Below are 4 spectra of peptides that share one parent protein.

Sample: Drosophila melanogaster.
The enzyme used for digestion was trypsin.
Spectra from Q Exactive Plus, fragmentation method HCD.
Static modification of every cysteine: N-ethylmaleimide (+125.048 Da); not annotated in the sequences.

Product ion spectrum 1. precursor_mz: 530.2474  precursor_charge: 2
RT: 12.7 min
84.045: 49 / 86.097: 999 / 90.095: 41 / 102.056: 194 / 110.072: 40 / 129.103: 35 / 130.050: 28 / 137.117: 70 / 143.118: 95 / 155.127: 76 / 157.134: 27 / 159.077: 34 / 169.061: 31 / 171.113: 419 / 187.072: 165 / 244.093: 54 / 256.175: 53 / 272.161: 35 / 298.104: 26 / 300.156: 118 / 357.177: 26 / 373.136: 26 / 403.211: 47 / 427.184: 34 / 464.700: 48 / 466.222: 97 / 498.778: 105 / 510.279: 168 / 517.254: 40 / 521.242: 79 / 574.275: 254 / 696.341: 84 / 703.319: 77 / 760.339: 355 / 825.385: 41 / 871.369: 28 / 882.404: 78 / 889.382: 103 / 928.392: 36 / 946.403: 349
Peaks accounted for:
86.10,immonium L/I
171.11,b(2)
760.34,y(7)
946.40,y(9)
574.28,y(5)
102.06,immonium E
510.28,y(5)-64
187.07,int(GE)
300.16,b(3)
889.38,y(8)
143.12,a(2)
696.34,y(7)-64
521.24,p-18^2
882.40,y(9)-64
703.32,y(6)
155.13,y(1)
137.12,y(1)-18
244.09,int(GEG)
256.18,y(2)
84.05,immonium E-18
464.70,y(9)-18^2
403.21,y(3)
825.39,y(8)-64
517.25,y(4)
928.39,y(9)-18
272.16,a(3)
159.08,int(GE-28)
169.06,int(GE-18)
871.37,y(8)-18
357.18,b(4)
373.14,int(GEGE)
Plausible peptides:
1. LGEGEGNM[Oxidation]TK[Label:13C(6)15N(2)], almost certain

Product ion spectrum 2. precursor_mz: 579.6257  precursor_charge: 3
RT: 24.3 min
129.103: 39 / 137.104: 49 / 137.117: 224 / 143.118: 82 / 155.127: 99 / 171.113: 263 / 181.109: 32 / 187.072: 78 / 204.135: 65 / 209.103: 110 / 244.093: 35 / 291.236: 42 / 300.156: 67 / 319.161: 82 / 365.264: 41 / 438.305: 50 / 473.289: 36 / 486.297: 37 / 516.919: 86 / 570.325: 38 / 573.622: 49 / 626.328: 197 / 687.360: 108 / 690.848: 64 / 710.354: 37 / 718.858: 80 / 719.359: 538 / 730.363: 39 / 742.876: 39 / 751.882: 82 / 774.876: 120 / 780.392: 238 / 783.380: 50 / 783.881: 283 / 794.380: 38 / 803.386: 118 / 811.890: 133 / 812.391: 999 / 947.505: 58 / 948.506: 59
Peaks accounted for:
812.39,y(14)^2
719.36,y(12)^2
783.88,y(13)^2
171.11,b(2)
780.39,y(14)-64^2
137.12,y(1)-18
626.33,y(10)^2
774.88,y(13)-18^2
803.39,y(14)-18^2
687.36,y(12)-64^2
155.13,y(1)
751.88,y(13)-64^2
143.12,a(2)
187.07,int(GE)
300.16,b(3)
690.85,y(11)^2
438.31,y(3)
573.62,p-18^3
291.24,y(2)
710.35,y(12)-18^2
244.09,int(GEG)
Plausible peptides:
1. LGEGEGNM[Oxidation]TK[Label:13C(6)15N(2)]EEFK[Label:13C(6)15N(2)]K[Label:13C(6)15N(2)], almost certain

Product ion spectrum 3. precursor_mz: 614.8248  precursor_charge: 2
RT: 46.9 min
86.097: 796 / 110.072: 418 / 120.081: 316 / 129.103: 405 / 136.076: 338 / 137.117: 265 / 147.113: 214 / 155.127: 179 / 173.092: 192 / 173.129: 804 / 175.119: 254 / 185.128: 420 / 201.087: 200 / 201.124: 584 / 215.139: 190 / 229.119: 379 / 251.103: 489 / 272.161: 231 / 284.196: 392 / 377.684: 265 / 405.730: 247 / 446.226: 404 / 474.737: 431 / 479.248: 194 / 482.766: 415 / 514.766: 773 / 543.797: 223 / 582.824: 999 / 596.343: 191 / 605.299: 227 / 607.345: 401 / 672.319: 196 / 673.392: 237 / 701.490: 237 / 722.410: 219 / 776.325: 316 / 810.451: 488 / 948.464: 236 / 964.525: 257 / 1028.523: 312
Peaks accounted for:
582.82,p-64^2
173.13,a(2)
86.10,immonium L/I
514.77,y(8)^2
201.12,b(2)
810.45,y(6)
185.13,y(1)
110.07,immonium H
482.77,y(8)-64^2
229.12,int(EV)
120.08,immonium F
1028.52,y(8)
964.53,y(8)-64
405.73,y(6)^2
673.39,y(5)
272.16,b(3)
479.25,y(7)^2
Plausible peptides:
1. TVAM[Oxidation]HEVFLR[Label:13C(6)15N(4)], almost certain

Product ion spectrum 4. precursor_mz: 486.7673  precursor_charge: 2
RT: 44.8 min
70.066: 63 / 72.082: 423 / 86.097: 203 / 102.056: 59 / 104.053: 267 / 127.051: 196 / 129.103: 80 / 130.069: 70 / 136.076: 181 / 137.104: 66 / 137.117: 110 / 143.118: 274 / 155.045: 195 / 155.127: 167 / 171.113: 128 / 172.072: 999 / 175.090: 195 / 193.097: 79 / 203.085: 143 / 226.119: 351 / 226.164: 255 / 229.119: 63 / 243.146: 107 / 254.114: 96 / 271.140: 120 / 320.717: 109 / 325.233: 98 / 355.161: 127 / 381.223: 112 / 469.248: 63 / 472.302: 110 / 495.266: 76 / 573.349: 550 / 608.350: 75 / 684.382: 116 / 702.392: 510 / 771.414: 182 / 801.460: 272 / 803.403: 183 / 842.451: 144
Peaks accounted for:
172.07,b(2)
573.35,y(5)
702.39,y(6)
72.08,immonium V
143.12,int(VA-28)
801.46,y(7)
226.16,y(2)
155.05,b(2)-17
155.13,y(1)
171.11,int(VA)
271.14,b(3)
684.38,y(6)-18
137.12,y(1)-18
472.30,y(4)
243.15,a(3)
325.23,y(3)
254.11,b(3)-17
229.12,int(VE)
102.06,immonium E
Plausible peptides:
1. GNVETFVAK[Label:13C(6)15N(2)], almost certain

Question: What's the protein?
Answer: Sorting nexin 6, isoform B (Snx6, M9NDI3).

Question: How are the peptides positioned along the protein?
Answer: LGEGEGNMTK (152-161), LGEGEGNMTKEEFKK (152-166), TVAMHEVFLR (182-191), GNVETFVAK (304-312).

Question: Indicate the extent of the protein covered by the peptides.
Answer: They account for 34 of the protein's 455 residues (7%).